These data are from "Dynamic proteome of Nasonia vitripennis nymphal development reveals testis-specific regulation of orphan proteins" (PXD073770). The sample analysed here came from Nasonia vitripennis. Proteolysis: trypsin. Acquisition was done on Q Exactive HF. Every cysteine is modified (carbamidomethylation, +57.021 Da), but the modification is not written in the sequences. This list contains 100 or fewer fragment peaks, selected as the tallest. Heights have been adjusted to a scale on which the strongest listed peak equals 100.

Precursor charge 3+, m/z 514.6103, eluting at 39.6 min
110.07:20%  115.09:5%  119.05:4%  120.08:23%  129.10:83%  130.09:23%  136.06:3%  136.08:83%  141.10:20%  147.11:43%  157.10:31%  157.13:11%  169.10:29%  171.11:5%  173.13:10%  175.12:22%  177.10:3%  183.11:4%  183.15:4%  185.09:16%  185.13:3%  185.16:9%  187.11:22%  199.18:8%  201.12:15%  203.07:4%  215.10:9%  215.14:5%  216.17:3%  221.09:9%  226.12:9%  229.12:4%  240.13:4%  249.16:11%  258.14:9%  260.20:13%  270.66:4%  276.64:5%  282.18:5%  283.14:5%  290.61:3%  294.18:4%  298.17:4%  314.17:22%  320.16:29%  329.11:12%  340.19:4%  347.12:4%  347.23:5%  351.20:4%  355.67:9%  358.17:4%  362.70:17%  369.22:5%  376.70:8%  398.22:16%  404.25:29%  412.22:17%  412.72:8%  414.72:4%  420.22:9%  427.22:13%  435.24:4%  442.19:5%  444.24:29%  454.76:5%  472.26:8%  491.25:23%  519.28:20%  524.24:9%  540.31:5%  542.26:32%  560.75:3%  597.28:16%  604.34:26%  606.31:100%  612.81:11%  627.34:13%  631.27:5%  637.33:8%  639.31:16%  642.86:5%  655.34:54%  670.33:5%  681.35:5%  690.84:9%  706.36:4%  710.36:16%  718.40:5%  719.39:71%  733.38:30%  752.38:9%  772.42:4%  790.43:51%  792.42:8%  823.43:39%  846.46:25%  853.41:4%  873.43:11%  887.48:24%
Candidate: SPNKDIPALSDGSIK
P(correct): 99%
Formula: C66H112N18O24 | Cleavages seen: 11 of 14 | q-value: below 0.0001 | From protein: Fatty acid synthase (100121447, A0A7M7GC03) | Taxon: Nasonia vitripennis
Identified fragments: 129.10 y1-H2O, 130.09 y1-NH3, 141.10 internal PA-CO, 147.11 y1, 157.10 a2, 157.13 internal AL-CO, 169.10 internal PA, 173.13 internal LS-CO, 183.11 internal LS-H2O, 185.09 b2, 185.13 internal AL, 201.12 internal LS, 203.07 internal SD, 229.12 internal DI, 240.13 internal GSI-H2O, 258.14 internal GSI, 260.20 y2, 282.18 internal IPA, 340.19 internal PNK, 347.12 internal SDGS, 347.23 y3, 376.70 b7^2+, 404.25 y4, 412.22 b8^2+, 435.24 y9-H2O^2+, 444.24 y9^2+, 519.28 y5, 524.24 b5-H2O, 542.26 b5, 606.31 y6, 627.34 a6, 637.33 b6-H2O, 655.34 b6, 719.39 y7, 772.42 y8-H2O, 790.43 y8, 823.43 b8, 887.48 y9